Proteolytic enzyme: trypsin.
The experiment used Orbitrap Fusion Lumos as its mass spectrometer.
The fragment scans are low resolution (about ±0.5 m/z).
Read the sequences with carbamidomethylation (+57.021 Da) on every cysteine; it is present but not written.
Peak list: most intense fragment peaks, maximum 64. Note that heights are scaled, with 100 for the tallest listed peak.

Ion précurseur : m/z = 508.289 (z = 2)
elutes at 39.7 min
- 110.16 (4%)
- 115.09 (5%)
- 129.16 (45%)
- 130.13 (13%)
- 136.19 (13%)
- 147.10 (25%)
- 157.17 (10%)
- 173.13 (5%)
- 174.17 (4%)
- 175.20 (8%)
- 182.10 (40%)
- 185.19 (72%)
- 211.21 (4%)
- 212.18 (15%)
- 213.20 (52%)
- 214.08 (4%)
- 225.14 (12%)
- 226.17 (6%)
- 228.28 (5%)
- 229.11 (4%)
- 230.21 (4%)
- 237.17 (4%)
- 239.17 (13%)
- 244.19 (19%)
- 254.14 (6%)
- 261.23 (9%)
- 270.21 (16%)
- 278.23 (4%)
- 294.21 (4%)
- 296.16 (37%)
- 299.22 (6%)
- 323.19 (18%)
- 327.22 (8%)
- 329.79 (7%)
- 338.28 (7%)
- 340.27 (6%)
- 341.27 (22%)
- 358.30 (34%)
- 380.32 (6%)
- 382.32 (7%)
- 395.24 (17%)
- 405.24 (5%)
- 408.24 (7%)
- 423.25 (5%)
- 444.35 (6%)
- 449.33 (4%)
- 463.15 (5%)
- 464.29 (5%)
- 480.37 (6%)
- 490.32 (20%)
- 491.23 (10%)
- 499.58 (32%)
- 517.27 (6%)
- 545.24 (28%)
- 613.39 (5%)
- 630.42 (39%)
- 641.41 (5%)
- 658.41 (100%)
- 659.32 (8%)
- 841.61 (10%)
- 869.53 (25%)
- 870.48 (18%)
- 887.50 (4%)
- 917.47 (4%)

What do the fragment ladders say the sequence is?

Precursor m/z = 508.289, charge = 2+, neutral mass = 1014.563 Da.

y series, C-terminal end first, starting from the mass of water plus a proton (19.018):
y1 147.10: +128.08 = K/Q
y2 261.23: +114.13 = N
y3 358.30: +97.07 = P
Mass difference, last y ion to MH+: 657.27 = a gap that this step does not resolve

The b-ion series, read from the N-terminus, with a start of 1.007 (one proton):
b2 254.14: +253.13 = a gap consistent with P + R
b3 382.32: +128.18 = K/Q
b4 545.24: +162.92 = Y
b5 658.41: +113.17 = L/I
b7 869.53: +211.12 = a gap consistent with N + P
The last b ion falls 128.03 short of MH+ minus water, which corresponds to K/Q

The steps fix <253.13>(K/Q)YLPN(K/Q), where a mass stands for residues that they leave open. Leu and Ile weigh the same, so both are written L.

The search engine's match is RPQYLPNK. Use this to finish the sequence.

253.13 = RP (calculated 253.154)
Calculated mass 1014.561 Da; observed 1014.563 Da.

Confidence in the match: confident, 99%
What each peak is: 147.10 [y1] | 261.23 [y2] | 358.30 [y3] | 254.14 [b2] | 382.32 [b3] | 545.24 [b4] | 658.41 [b5] | 869.53 [b7] | 244.19 [y2-NH3] | 340.27 [y3-H2O] | 341.27 [y3-NH3] | 237.17 [b2-NH3] | 641.41 [b5-NH3] | 129.16 [a1] | 499.58 [precursor-H2O 2+] | 136.19 [immonium Y] | 659.32 [b5 isotope] | 870.48 [b7 isotope]